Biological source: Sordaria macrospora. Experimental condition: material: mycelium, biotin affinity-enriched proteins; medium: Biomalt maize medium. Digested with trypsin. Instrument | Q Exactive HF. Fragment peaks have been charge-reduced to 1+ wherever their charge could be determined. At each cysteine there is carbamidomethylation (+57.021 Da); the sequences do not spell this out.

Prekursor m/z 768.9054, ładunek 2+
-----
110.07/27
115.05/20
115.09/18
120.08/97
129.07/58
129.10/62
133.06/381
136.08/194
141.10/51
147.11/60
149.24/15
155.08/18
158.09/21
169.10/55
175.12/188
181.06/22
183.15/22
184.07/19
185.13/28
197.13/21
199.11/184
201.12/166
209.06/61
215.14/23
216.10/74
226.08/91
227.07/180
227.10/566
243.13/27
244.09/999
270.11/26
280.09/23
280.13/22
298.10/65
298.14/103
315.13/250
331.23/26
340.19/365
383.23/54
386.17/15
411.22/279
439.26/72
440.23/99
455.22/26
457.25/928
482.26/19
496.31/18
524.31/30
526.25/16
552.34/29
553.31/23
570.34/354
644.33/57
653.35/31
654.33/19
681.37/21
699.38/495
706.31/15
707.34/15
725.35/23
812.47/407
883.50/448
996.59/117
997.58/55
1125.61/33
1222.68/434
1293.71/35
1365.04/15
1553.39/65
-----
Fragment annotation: 175.12 y1 | 457.25 y4 | 570.34 y5 | 699.38 y6 | 812.47 y7 | 883.50 y8 | 996.59 y9 | 1222.68 y11 | 1293.71 y12 | 244.09 b2 | 315.13 b3 | 725.35 b7 | 158.09 y1-NH3 | 440.23 y4-NH3 | 553.31 y5-NH3 | 681.37 y6-H2O | 226.08 b2-H2O | 227.07 b2-NH3 | 298.10 b3-NH3 | 707.34 b7-H2O | 216.10 a2 | 141.10 internal AP-CO | 169.10 internal AP | 185.13 internal LA | 199.11 internal PE-CO | 215.14 internal EL-CO | 227.10 internal PE | 243.13 internal EL | 280.13 internal APE-H2O | 298.14 internal APE | 340.19 internal PEL | 411.22 internal APEL | 524.31 internal PELAI | 653.35 internal PELAIE
Best match: DQAPELAIEIPANR
Confidence: 0.99
Not ruled out: none found
Molecular formula: C66H109N19O23 | Mass error: +1.2 ppm | Intensity explained: 79% | Bonds covered: 9 of 13 | Organism: Sordaria macrospora | Order not shown by the fragments: D1-Q2, P4-E5, P11-N13